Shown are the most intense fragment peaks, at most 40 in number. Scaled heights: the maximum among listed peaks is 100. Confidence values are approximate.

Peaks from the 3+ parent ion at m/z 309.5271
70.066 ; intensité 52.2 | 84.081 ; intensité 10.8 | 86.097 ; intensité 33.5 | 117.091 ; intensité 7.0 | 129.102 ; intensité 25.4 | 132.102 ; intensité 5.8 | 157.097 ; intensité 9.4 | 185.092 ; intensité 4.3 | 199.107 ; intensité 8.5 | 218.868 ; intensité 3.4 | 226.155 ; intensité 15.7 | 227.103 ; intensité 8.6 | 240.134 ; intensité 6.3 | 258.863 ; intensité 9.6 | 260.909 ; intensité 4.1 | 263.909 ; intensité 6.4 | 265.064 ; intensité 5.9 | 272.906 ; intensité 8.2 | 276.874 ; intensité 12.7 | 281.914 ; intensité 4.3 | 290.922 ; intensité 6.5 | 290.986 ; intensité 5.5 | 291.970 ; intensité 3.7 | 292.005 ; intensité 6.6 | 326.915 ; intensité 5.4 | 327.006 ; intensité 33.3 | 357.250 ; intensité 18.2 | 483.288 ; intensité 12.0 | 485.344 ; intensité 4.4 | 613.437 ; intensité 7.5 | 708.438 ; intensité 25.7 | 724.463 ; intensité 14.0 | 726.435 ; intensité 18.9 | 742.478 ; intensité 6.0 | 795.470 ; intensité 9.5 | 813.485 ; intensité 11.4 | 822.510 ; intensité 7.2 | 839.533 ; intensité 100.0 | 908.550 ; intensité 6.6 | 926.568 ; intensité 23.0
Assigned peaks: 70.066 P immonium | 84.081 K-NH3 immonium | 86.097 L/I immonium | 132.102 y1 | 157.097 a2 | 185.092 b2 | 199.107 int PE-CO | 226.155 int KP | 227.103 int PE | 357.250 y3 | 483.288 int PEKK | 485.344 y4 | 613.437 y5 | 708.438 int PEKKPK | 724.463 y6-H2O | 742.478 y6 | 795.470 b7 | 822.510 y7-NH3 | 839.533 y7 | 926.568 parent
Leading candidate: SPEKKPKI
Conf.: confident
PTMs: none
Calculated mass: 925.5597 Da
Source protein: Ribosomal L1 domain-containing protein 1 (RSL1D1, O76021)
Protein positions: 427-434
Order not fixed by the main ion series: P6-K7

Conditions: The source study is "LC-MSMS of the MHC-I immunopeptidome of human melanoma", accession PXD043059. Taxonomy: Homo sapiens. No protease was used to prepare these peptides. The instrument used was orbitrap.